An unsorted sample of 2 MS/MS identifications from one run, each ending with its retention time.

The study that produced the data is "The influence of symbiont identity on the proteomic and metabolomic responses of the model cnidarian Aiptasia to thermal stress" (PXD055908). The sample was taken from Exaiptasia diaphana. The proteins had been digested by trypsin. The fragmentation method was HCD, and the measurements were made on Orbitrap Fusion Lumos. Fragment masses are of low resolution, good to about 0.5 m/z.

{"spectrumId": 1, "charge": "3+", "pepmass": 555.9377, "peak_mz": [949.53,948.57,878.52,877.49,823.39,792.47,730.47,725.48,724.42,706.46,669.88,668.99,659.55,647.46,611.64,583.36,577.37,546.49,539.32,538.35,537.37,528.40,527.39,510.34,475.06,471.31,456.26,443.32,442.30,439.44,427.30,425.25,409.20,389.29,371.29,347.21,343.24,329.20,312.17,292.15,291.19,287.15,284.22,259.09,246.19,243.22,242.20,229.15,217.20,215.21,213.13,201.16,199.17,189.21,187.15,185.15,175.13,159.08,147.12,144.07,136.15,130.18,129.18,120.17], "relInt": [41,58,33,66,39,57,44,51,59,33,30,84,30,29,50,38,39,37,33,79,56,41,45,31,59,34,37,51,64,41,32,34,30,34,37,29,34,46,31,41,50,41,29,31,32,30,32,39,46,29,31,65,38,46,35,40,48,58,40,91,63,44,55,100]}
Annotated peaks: 120.17 imm. F, 159.08 imm. W, 175.13 y1+, 189.21 a2+, 217.20 b2+, 389.29 y3+, 439.44 y6++, 475.06 y7++, 583.36 y4+, 611.64 y9++, 668.99 y10++, 730.47 y5+, 877.49 y6+, 878.52 y6+ iso1, 948.57 y7+, 949.53 y7+ iso1
Shortlist: {"DTIDSWAFFH[Carbamidomethyl]TLR": "90%"}
Retention time: 63.2 min

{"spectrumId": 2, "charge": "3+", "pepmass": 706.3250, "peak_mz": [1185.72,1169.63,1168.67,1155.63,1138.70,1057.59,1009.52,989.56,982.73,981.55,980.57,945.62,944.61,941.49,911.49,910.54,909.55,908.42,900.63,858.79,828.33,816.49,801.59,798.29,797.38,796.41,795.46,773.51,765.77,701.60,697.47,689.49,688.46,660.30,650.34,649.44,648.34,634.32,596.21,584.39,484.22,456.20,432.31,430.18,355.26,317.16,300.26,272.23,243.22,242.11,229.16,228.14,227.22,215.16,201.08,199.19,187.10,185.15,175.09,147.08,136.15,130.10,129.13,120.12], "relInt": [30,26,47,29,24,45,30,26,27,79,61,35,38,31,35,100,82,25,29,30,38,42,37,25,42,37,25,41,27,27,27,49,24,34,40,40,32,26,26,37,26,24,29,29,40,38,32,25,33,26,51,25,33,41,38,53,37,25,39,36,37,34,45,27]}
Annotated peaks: 120.12 imm. F, 175.09 y1+, 201.08 a2+, 229.16 b2+, 272.23 y2+, 300.26 b3+, 432.31 y3+, 634.32 y5+, 701.60 y11++, 765.77 y12++, 801.59 y13++, 828.33 y6+, 858.79 y14++, 900.63 y15-H2O++, 909.55 y15++, 941.49 y7+, 1155.63 y9+
Shortlist: {"LDATDAEFVDVIH[Carbamidomethyl]SDC[Carbamidomethyl]PR": "90%"}
Retention time: 54.0 min